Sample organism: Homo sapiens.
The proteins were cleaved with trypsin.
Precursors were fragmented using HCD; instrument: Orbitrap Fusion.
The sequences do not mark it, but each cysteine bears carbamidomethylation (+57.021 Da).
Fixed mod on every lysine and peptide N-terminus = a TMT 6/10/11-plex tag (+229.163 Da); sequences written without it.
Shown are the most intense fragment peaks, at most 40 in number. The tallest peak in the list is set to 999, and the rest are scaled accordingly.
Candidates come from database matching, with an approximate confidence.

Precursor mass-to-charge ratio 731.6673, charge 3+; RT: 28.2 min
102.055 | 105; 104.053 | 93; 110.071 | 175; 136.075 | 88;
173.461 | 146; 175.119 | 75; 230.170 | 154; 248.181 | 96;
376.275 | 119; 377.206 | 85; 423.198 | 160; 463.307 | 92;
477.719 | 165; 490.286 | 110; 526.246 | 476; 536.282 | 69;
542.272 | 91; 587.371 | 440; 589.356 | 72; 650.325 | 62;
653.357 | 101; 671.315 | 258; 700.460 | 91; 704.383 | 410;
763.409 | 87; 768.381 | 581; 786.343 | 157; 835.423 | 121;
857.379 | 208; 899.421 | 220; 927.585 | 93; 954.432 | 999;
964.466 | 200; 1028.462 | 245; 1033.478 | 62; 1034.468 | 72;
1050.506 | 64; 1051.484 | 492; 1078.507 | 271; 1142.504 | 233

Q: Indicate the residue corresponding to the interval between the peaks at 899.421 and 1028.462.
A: gap=129.041; residue=glutamate (E); residue mass=129.043

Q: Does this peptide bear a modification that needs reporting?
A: Yes, namely oxidation on M1.

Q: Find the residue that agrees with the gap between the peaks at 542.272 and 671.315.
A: A difference of 129.043 is observed; it matches glutamate (E), residue mass 129.043.

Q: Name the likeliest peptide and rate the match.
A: M(+15.99)LYDMENPPADEYFGR
Probability correct: 99%

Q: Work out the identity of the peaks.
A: 102.055 is Imm-E; 104.053 is Imm-M; 136.075 is Imm-Y; 175.119 is y1+; 230.170 is tag ion; 377.206 is b1+; 477.719 is y8++; 490.286 is b2+; 526.246 is y9++; 542.272 is y4+; 589.356 is b3-CH4SO+; 653.357 is b3+; 671.315 is y5+; 704.383 is b4-CH4SO+; 768.381 is b4+; 786.343 is y6+; 835.423 is b5-CH4SO+; 857.379 is y7+; 899.421 is b5+; 954.432 is y8+; 964.466 is b6-CH4SO+; 1028.462 is b6+; 1033.478 is y9-H2O+; 1051.484 is y9+; 1078.507 is b7-CH4SO+; 1142.504 is b7+